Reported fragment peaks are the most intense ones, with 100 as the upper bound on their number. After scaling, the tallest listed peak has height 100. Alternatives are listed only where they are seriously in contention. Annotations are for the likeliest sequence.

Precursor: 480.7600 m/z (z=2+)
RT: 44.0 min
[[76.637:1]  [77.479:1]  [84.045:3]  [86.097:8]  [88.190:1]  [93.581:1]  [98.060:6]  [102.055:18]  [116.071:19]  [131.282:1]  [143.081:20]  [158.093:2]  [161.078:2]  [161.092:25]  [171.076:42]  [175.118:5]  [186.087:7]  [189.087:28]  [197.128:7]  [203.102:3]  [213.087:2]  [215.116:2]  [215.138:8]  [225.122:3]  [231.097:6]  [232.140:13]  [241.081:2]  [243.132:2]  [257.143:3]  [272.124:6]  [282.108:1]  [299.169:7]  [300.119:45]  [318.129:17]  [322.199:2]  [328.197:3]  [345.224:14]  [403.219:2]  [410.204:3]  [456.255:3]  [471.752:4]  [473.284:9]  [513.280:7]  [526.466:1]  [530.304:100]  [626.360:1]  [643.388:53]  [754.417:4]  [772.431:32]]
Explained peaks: 530.30 [y5]; 643.39 [y6]; 300.12 [b3-H2O]; 171.08 [b2-H2O]; 772.43 [y7]; 189.09 [b2]; 161.09 [a2]; 102.06 [immonium E]; 318.13 [b3]; 345.22 [y3]; 232.14 [y2]; 473.28 [y4]; 86.10 [immonium L/I]; 215.14 [internal EI-CO]; 186.09 [internal GQ]; 299.17 [internal IGQ]; 513.28 [y5-NH3]; 231.10 [internal TE]; 175.12 [y1]; 754.42 [y7-H2O]; 471.75 [prec-H2O^2]; 328.20 [y3-NH3]; 225.12 [internal EI-H2O]; 203.10 [internal TE-CO]; 456.26 [y4-NH3]; 257.14 [y5-NH3^2]; 84.05 [immonium E-H2O]; 213.09 [internal TE-H2O]; 322.20 [y6^2]; 243.13 [internal EI]; 158.09 [y1-NH3]; 215.12 [y2-NH3]; 626.36 [y6-NH3]
Top hit: STEIGQLGR (very strong, 99%)
Modified residues: none
Calculated mass: 959.5036 Da
Mass error: +1.9 ppm
Explained intensity: 86%
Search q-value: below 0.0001
Protein's organism: Bacillus atrophaeus
Measured neutral mass: 959.505 Da
Stretches of unproven order: S1-T2

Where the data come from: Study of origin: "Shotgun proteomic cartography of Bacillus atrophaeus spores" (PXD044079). Sample origin: Bacillus atrophaeus ATCC 9372. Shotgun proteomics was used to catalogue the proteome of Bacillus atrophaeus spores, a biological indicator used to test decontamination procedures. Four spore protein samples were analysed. Spore proteins briefly migrated on SDS-PAGE, excised as a single band, trypsin digested, and analysed by LC-MS/MS on a Q Exactive HF. Experimental condition: strain: ATCC 9372; material: spores; extract: SDS-PAGE single band, trypsin digest. Proteins were proteolysed with trypsin. The instrument in this experiment was Q Exactive HF.